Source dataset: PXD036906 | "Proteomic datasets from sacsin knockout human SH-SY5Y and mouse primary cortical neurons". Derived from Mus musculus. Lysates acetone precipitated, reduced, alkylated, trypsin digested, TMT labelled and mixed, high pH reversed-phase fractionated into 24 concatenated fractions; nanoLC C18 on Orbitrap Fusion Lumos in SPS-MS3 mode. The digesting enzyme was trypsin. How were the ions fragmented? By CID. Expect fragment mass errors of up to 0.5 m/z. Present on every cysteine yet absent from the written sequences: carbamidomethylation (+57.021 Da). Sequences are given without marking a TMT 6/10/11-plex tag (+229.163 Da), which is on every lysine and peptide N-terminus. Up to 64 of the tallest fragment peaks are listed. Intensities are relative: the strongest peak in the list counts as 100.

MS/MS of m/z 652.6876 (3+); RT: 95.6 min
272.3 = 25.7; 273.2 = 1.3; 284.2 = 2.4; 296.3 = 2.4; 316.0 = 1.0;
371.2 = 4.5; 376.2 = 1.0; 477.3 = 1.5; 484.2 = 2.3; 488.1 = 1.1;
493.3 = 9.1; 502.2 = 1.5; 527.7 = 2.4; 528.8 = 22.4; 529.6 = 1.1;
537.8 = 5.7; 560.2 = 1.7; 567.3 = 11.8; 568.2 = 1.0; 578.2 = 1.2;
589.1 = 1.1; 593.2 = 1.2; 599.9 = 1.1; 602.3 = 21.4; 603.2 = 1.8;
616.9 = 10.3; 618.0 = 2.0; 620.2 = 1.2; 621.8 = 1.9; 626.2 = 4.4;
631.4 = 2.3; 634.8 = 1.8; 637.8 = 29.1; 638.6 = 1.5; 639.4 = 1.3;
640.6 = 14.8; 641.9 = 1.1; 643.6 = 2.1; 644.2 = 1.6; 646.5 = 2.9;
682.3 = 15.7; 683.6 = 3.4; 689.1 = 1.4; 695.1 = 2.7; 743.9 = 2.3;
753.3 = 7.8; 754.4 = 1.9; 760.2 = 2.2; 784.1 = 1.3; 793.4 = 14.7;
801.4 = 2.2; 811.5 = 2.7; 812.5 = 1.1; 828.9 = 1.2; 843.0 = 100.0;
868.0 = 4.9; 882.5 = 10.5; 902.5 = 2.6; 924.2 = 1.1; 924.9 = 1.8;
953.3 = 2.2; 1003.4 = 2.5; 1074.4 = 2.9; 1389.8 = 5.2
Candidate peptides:
- ELSEITTAEADPVVPR | 0.99
Share of listed intensity explained: 74%
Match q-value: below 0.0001
Protein: Hamartin (Tsc1, Q9EP53)
Species: Mus musculus
Order taken from the database: E1-I5, P15-R16
Assignments:
- 272.3: y2
- 284.2: y5++
- 371.2: y3
- 527.7: y10++
- 528.8: b8-H2O++
- 537.8: b8++
- 567.3: y5
- 568.2: y5 iso1
- 602.3: b9++
- 637.8: b10++
- 682.3: y6
- 743.9: b12++
- 753.3: y7
- 754.4: y7 iso1
- 793.4: b13++
- 801.4: b5
- 843.0: b14++
- 882.5: y8
- 902.5: b6
- 953.3: y9
- 1003.4: b7
- 1074.4: b8
- 1389.8: b11